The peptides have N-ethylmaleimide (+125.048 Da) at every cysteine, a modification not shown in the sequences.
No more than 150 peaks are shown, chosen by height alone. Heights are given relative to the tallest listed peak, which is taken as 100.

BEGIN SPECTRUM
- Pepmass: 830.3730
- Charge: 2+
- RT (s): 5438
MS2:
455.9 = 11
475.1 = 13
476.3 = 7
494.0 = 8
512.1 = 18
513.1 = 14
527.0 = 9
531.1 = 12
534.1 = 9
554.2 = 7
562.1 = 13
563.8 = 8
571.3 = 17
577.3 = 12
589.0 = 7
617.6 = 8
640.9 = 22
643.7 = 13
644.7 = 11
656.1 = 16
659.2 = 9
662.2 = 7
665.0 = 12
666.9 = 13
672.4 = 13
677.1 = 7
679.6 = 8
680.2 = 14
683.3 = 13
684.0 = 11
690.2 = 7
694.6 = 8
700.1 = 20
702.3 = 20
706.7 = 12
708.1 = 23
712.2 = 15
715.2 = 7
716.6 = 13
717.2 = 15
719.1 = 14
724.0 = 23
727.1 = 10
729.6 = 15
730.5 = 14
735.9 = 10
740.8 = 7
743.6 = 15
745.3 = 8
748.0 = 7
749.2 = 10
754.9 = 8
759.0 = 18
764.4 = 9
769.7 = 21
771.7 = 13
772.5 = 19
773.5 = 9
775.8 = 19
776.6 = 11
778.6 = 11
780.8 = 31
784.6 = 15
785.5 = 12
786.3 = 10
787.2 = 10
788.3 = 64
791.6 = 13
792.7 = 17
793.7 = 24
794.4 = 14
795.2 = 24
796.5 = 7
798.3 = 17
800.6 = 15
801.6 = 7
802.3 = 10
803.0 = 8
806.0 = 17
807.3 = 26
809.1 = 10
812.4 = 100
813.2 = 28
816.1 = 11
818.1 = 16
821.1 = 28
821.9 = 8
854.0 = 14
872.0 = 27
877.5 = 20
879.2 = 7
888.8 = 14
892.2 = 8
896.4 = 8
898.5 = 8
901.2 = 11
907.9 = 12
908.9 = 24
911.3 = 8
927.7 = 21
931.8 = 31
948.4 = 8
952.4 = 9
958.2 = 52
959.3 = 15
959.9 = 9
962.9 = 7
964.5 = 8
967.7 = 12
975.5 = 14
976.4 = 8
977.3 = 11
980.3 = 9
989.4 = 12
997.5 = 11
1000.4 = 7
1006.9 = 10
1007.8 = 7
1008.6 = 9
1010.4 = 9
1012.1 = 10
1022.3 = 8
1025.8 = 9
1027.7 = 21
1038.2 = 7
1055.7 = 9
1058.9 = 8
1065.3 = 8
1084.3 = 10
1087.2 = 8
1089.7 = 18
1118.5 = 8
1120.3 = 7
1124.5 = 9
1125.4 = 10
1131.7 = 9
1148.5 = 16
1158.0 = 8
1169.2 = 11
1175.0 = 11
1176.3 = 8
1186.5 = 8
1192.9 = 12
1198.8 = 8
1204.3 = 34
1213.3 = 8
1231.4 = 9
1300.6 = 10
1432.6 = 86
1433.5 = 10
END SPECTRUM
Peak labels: b3+ at 455.9; y4+ at 512.1; b4-NH3+ at 554.2; y5+ at 640.9; b5-H2O+ at 684.0; b6+ at 759.0; y12++ at 780.8; y6+ at 788.3; p-H2O++ at 821.1; y7+ at 901.2; y8+ at 958.2; y8+ isotope at 959.3; a9+ at 1120.3; y10-H2O+ at 1186.5; y10+ at 1204.3; y11+ at 1432.6; y11+ isotope at 1433.5
What it could be:
* VQCDMGLFETYTK [99%]
Calculated mass: 1658.7320 Da; Error: -0.4 ppm; Share of listed intensity explained: 20%; Bonds covered: 8 of 12; Observed mass: 1658.731 Da; Residues the ladder does not order: D4-M5, T10-K13

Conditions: Protein digestion was performed with trypsin. The fragmentation method was CID, and the measurements were made on Orbitrap Fusion Lumos. Low-resolution MS/MS; allow 0.5 m/z on fragment masses.